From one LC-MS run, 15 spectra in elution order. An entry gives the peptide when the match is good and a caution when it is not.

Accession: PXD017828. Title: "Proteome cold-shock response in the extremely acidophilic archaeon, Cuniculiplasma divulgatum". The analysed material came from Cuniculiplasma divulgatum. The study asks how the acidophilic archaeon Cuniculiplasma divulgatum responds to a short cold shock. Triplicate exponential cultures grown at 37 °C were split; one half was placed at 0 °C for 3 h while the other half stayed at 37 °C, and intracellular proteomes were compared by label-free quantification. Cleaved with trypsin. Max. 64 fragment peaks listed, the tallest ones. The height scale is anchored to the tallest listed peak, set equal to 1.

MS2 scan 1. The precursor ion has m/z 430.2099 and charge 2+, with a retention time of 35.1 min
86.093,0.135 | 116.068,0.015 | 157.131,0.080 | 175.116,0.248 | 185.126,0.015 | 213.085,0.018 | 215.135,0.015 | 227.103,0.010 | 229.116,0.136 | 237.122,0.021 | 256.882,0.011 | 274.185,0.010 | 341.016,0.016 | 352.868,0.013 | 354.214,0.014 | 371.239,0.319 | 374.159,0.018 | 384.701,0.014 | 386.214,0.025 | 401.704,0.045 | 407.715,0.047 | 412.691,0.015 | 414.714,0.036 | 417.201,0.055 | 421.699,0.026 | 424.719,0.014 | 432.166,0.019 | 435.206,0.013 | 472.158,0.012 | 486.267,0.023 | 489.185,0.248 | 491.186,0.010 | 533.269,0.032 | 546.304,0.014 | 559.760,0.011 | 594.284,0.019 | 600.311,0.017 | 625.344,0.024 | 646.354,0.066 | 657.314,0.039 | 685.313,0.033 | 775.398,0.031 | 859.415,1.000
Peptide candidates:
1. GC(+57.02)RDPVR (strong, 90%)
Identified fragments: y1 (175.12); y2 (274.19); y3 (371.24); y4 (486.27); y6²⁺ (401.70); b3 (374.16); b4 (489.19); b6 (685.31); y3-NH3 (354.21); y5-NH3 (625.34); b4-NH3 (472.16); a6 (657.31); p-NH3²⁺ (421.70); p (859.42); internal C(+57.02)RD (432.17)

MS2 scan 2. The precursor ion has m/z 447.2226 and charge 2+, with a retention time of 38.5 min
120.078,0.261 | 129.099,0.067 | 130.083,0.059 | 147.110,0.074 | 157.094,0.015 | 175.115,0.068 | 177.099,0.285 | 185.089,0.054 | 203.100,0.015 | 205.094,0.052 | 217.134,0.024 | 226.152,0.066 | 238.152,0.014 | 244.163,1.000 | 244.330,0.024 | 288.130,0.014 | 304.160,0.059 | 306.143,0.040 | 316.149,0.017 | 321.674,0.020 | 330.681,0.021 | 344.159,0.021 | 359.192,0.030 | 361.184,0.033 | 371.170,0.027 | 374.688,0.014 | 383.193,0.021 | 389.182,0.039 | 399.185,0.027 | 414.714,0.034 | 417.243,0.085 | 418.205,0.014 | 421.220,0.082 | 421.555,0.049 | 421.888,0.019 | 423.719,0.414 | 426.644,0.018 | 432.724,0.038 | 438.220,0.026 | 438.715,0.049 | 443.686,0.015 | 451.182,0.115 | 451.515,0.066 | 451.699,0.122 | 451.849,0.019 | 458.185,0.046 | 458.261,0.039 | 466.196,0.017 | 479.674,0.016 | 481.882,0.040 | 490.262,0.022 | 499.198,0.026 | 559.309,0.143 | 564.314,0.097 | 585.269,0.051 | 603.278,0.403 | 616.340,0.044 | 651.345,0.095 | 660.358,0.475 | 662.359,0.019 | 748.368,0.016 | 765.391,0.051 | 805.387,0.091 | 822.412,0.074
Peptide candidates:
1. AGNSFIER (strong, 90%)
Identified fragments: y1 (175.12); y2 (304.16); y3 (417.24); y4 (564.31); y5 (651.35); y6 (765.39); y6²⁺ (383.19); y7 (822.41); y6-NH3 (748.37); y6-NH3²⁺ (374.69); y7-NH3 (805.39); p-H2O²⁺ (438.22); p-NH3²⁺ (438.72)

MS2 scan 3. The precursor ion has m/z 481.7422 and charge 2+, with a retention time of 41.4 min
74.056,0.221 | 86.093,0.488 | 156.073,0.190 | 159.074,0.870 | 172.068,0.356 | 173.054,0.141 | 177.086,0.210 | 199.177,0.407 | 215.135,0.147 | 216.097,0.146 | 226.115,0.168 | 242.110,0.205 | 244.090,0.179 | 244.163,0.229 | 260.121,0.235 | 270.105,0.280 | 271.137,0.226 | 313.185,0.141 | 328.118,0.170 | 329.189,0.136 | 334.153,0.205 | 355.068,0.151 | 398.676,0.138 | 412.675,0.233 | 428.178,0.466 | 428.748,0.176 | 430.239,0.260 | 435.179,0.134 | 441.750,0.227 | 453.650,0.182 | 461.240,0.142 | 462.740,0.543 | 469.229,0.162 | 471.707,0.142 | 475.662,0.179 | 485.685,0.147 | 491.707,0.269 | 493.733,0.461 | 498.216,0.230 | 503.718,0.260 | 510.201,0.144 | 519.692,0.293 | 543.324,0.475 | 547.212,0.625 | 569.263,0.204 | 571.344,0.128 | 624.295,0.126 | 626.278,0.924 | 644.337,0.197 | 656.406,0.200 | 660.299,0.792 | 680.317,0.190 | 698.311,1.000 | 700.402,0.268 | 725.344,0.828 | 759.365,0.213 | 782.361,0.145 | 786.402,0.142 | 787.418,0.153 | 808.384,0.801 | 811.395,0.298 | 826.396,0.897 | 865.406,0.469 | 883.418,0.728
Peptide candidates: not identified

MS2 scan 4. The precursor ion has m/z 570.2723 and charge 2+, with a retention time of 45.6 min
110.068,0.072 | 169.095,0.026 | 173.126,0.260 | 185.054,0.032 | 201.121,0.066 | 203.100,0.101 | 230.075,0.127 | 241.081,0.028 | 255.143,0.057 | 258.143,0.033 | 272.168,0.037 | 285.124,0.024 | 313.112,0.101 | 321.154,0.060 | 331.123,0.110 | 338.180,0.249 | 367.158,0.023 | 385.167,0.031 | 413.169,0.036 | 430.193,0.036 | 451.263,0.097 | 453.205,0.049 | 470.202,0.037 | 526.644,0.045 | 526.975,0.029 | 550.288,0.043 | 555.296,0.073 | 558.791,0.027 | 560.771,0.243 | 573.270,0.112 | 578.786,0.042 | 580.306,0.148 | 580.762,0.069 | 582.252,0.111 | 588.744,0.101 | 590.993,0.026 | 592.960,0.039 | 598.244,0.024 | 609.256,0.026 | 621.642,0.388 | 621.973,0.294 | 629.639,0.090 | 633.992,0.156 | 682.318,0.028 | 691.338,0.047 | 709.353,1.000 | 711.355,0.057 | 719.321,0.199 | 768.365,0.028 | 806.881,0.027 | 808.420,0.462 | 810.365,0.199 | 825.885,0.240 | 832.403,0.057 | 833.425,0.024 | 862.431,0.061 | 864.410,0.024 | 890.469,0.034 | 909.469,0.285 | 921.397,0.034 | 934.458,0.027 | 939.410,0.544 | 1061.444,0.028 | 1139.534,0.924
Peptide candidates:
1. DNTVEEIYR via the M+1 peak (very strong, 99%)
Identified fragments: y2 (338.18); y3 (451.26); y4 (580.31); y5 (709.35); y6 (808.42); y7 (909.47); b2 (230.08); b3 (331.12); b4 (430.19); y2-NH3 (321.15); y5-H2O (691.34); b3-H2O (313.11); b4-NH3 (413.17); p-H2O²⁺ (560.77)

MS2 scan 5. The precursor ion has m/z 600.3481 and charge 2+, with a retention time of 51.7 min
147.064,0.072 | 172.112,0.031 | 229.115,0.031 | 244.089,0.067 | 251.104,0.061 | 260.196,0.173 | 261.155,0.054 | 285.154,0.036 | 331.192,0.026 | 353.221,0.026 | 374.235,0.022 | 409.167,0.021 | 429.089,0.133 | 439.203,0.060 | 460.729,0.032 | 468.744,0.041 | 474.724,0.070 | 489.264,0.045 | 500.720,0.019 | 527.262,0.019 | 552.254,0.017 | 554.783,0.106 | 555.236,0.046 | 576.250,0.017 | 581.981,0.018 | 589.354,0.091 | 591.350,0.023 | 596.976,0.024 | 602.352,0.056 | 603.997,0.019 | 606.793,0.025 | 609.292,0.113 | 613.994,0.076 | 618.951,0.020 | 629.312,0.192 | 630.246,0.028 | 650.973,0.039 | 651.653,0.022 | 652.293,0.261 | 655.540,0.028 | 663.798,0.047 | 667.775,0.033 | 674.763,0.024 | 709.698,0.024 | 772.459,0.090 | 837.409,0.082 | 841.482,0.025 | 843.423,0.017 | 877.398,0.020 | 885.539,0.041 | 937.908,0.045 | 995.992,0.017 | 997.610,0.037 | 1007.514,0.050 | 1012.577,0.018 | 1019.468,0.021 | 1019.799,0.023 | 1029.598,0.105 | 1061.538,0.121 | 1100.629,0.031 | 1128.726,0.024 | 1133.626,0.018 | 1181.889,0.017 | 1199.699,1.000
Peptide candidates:
1. VAGSLGLLGTKPS (strong, 90%)
Identified fragments: y3 (331.19); y5 (489.26); y6 (602.35); y8 (772.46); y9 (885.54); y11 (1029.60); y12 (1100.63); b11 (997.61); y11-NH3 (1012.58); p-H2O²⁺ (591.35); p (1199.70)

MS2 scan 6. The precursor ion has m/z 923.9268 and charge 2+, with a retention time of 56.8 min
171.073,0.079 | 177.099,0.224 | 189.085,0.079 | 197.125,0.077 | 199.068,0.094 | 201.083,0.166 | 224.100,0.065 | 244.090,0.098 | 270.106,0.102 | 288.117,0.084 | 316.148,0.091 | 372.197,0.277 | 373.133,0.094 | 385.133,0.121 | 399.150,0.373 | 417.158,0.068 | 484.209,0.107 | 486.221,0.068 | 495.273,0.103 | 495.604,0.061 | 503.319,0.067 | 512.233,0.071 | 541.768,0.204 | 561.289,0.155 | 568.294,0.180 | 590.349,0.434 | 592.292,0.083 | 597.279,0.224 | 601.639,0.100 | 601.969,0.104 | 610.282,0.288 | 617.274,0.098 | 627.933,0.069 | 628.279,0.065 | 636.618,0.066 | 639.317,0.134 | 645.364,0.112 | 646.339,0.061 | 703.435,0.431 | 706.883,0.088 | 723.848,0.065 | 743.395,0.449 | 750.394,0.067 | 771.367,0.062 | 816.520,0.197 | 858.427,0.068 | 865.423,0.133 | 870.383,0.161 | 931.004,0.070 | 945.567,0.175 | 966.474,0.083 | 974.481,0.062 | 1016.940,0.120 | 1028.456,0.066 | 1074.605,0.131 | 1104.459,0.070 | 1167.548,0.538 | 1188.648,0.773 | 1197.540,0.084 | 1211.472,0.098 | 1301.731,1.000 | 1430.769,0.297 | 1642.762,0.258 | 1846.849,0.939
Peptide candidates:
1. GFTAQVAEYDPDGDVIK with a sodium ion in place of a proton (+21.982 Da) (unlocalised) (very weak, 35%)
2. other (moderate, 65%)
Identified fragments: y6 (646.34); y7 (743.40); y8 (858.43); y14²⁺ (771.37); y15 (1642.76); b10 (1104.46); a2 (177.10); p (1846.85)

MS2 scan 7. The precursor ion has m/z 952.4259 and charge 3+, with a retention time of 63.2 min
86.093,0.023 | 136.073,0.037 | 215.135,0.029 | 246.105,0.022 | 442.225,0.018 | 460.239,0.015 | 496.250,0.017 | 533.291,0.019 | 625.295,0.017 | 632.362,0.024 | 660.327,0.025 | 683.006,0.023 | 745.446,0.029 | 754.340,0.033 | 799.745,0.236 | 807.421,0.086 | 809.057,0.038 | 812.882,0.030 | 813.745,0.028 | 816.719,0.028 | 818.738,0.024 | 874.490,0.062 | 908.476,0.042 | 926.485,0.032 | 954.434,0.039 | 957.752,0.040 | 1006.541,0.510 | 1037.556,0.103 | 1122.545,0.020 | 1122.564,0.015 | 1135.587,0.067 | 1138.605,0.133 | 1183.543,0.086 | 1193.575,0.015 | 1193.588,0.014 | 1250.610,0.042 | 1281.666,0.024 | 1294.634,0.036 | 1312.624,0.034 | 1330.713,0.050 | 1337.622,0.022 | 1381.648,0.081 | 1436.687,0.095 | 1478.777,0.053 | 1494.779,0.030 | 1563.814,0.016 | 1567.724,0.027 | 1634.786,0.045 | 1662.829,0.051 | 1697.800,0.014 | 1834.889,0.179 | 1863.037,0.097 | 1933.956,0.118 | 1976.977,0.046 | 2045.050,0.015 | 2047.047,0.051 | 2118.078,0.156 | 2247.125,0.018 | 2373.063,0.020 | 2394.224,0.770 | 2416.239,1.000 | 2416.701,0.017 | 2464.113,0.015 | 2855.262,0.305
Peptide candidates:
1. LATPANWQEGDPGVMGAPGTLEESYAR with a calcium ion in place of two protons (+37.947 Da) (unlocalised) (weak, 40%)
2. other (weak, 60%)
Identified fragments: y4 (496.25); y5 (625.30); y6 (754.34); y10 (1122.55); y11 (1193.58); y12 (1250.61); y13 (1381.65); y16 (1634.79); p (2855.26); Y immonium (136.07)

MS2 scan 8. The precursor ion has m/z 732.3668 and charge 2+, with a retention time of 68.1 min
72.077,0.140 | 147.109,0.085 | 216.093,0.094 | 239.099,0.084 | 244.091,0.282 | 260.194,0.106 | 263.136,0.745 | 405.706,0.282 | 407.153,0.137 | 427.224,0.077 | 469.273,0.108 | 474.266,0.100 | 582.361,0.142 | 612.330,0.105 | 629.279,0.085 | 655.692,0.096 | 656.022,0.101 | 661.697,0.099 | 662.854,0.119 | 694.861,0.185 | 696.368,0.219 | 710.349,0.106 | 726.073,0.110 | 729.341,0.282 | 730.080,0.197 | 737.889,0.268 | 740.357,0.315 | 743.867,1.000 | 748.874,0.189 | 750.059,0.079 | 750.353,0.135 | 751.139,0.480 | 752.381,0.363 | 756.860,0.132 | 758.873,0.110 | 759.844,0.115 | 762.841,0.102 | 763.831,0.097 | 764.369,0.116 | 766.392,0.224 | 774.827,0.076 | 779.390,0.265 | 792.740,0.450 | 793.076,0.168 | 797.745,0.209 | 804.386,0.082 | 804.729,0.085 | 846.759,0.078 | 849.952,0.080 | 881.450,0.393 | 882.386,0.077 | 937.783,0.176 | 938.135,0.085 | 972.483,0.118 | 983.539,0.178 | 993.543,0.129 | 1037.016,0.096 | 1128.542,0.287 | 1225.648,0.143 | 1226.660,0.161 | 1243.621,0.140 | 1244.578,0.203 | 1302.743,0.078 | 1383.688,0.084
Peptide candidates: unassigned

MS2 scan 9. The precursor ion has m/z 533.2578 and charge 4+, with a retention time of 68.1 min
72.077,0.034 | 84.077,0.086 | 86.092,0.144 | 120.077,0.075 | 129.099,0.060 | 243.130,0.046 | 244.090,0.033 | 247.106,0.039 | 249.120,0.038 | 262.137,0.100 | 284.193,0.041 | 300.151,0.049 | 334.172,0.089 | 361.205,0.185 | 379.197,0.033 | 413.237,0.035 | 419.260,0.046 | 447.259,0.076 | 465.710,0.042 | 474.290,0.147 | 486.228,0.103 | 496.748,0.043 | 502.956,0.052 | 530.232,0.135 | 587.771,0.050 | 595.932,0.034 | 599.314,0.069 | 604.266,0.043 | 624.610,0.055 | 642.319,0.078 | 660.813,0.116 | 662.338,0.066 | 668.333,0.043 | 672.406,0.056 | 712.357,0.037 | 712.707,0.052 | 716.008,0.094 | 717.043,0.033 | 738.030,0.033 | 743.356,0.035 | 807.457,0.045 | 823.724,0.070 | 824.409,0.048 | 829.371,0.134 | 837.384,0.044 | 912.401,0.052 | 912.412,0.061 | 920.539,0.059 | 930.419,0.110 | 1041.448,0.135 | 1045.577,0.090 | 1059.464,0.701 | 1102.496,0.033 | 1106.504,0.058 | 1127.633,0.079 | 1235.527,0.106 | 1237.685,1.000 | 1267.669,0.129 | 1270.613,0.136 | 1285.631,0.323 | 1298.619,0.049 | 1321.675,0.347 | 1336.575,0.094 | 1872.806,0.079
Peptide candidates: no reliable match

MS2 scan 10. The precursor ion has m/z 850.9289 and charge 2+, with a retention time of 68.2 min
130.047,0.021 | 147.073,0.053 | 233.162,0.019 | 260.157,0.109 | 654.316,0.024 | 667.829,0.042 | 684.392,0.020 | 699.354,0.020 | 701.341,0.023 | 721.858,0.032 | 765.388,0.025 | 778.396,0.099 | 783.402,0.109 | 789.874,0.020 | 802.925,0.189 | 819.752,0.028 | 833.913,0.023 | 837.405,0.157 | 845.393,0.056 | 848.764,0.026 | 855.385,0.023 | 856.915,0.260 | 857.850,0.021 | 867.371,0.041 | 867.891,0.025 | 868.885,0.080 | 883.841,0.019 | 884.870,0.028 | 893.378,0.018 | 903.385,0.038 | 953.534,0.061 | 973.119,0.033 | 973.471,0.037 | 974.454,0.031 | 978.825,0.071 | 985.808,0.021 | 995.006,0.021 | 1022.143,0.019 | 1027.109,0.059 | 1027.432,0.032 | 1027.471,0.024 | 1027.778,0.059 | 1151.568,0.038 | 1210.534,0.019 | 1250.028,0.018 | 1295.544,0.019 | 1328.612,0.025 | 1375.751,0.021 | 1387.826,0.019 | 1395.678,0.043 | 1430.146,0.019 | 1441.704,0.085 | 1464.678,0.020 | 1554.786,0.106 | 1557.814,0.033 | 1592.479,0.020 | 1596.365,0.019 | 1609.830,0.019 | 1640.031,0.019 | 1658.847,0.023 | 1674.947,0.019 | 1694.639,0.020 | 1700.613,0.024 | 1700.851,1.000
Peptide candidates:
1. TLAENAGMDPINTLIQ (weak, 60%)
2. other (weak, 40%)
Identified fragments: y2 (260.16); b9 (903.39); b13 (1328.61); b14 (1441.70); b15 (1554.79); y6-NH3 (684.39); b12-NH3 (1210.53); p (1700.85)

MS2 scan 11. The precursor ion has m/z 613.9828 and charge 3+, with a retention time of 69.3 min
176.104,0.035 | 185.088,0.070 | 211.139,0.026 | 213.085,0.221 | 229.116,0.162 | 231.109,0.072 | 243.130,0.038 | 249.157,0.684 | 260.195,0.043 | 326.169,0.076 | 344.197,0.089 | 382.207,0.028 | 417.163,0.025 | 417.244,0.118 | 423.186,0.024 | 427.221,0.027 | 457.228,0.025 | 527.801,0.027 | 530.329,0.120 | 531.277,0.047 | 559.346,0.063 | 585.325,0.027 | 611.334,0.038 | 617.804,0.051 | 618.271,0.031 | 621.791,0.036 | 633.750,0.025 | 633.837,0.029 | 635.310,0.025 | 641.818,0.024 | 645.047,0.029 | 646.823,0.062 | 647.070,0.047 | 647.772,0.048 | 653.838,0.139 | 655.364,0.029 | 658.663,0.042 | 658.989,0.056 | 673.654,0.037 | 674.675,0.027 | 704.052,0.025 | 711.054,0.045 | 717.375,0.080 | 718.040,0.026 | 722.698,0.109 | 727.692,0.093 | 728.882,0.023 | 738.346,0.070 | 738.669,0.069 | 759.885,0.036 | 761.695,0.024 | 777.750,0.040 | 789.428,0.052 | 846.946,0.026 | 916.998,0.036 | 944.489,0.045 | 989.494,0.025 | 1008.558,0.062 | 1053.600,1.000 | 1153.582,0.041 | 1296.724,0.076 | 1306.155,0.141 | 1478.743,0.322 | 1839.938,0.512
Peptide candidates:
1. FTLPDIGEGVTEGEIIK + a sodium ion in place of a proton (+21.982 Da) (site open) (weak, 40%)
2. other (weak, 60%)
Identified fragments: y2 (260.20); y5 (559.35); y11 (1153.58); y12²⁺ (633.84); y14 (1478.74); y16²⁺ (846.95); b3-H2O (344.20); p (1839.94)

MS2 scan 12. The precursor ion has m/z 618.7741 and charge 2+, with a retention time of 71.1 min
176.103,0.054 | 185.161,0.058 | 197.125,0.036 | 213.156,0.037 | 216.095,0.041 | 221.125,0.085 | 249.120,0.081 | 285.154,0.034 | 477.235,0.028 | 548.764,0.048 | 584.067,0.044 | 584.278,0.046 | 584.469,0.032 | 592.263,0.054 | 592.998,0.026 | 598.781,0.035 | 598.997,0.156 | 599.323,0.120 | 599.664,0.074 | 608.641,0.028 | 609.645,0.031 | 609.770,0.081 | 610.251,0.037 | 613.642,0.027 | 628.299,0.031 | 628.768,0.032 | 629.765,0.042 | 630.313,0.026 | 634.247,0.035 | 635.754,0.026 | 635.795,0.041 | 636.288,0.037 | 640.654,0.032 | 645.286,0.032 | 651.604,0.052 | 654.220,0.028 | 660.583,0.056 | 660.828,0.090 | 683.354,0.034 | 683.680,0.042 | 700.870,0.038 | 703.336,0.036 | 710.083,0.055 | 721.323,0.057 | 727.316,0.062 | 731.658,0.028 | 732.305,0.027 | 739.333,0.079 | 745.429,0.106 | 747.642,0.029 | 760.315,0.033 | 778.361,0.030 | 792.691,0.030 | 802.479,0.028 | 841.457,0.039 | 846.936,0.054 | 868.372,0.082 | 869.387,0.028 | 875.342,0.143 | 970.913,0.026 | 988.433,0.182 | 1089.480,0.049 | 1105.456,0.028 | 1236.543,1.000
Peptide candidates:
1. FTIDDFESQI, carrying a sodium ion in place of a proton (+21.982 Da) at an undetermined site (strong, 90%)
Identified fragments: y5 (645.29); y6 (760.32); y7 (875.34); y8 (988.43); y9 (1089.48); b2 (249.12); b4 (477.24); b5 (592.26); b6 (739.33); b9 (1105.46); b6-H2O (721.32); a2 (221.13); p-H2O²⁺ (609.77); p (1236.54)

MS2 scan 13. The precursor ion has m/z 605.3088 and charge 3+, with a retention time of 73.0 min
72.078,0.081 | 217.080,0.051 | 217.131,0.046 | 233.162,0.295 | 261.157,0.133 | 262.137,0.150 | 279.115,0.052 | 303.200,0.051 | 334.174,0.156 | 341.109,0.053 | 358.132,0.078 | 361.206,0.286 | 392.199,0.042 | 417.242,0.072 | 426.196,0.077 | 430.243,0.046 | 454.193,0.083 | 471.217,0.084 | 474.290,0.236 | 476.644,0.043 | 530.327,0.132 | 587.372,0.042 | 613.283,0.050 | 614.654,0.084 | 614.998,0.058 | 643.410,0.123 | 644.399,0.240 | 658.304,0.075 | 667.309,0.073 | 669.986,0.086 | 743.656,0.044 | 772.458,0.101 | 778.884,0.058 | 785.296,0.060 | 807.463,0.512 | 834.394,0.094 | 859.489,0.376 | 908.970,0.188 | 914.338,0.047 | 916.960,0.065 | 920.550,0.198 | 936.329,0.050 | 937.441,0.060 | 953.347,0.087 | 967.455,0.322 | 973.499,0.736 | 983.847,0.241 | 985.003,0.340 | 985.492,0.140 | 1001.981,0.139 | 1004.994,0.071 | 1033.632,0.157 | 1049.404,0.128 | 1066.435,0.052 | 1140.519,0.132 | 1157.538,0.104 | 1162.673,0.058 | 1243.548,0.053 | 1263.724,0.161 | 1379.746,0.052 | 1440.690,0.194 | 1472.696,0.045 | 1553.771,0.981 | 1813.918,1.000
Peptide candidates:
1. FIIEDESVSEILNGVK, carrying a sodium ion in place of a proton (+21.982 Da) at an undetermined site (strong, 90%)
Identified fragments: y3 (303.20); y4 (417.24); y5 (530.33); y6 (643.41); y7 (772.46); y8 (859.49); y8²⁺ (430.24); y13 (1440.69); y14 (1553.77); b2 (261.16); b8-H2O (937.44); a2 (233.16); p (1813.92)

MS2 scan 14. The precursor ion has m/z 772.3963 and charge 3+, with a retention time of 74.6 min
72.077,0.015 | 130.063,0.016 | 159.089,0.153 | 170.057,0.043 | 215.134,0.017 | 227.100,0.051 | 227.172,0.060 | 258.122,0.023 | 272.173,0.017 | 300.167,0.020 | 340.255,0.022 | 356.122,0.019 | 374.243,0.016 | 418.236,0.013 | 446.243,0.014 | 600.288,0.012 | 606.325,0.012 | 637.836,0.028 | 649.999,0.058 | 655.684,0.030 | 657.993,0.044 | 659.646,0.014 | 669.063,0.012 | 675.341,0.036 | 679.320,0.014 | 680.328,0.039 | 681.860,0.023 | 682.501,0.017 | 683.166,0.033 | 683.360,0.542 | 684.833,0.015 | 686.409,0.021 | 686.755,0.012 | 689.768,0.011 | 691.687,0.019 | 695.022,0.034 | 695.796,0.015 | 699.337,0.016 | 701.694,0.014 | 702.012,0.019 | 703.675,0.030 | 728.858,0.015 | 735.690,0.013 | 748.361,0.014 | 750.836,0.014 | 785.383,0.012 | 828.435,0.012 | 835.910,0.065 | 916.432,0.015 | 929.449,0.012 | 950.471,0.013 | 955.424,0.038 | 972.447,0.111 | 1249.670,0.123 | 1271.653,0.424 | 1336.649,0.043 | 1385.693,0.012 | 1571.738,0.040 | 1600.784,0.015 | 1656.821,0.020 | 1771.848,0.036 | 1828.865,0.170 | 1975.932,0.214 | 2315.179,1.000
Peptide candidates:
1. LIIFGNGGSAADAQ(+0.98)HIAAEFVGR (very weak, 35%)
2. LIIFGN(+0.98)GGSAADAQHIAAEFVGR (very weak, 5%)
3. other (weak, 60%)
Positional isomers that this scan does not fully resolve.
Identified fragments (top candidate): y13 (1385.69); y14²⁺ (728.86); y16 (1600.78); y18 (1771.85); y19 (1828.87); y20 (1975.93); b2 (227.17); b3 (340.26); y13-NH3²⁺ (684.83); p (2315.18)

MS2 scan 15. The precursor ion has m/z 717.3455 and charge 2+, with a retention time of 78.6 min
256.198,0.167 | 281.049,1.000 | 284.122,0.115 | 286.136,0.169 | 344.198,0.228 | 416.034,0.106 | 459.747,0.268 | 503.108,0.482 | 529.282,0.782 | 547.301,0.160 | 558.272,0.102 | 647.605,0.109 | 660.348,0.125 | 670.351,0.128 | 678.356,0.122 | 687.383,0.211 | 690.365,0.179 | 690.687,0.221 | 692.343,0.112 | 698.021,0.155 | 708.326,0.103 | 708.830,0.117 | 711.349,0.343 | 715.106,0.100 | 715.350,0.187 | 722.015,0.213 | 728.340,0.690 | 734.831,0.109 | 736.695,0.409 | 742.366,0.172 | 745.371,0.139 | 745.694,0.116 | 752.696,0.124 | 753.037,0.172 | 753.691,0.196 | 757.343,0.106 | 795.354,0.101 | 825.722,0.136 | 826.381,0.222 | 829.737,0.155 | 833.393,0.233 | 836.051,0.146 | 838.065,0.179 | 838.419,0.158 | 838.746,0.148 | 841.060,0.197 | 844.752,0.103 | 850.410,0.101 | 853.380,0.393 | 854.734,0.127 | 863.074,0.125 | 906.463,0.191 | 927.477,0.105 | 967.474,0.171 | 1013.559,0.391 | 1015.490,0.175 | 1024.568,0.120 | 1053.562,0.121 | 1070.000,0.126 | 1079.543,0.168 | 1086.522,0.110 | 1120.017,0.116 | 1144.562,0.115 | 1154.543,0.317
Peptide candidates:
1. SDVPEDLMSLINT (weak, 60%)
2. other (weak, 40%)
Identified fragments: y5 (547.30); y6 (678.36); y8 (906.46); y6-H2O (660.35); b3-H2O (284.12); p-NH3²⁺ (708.83)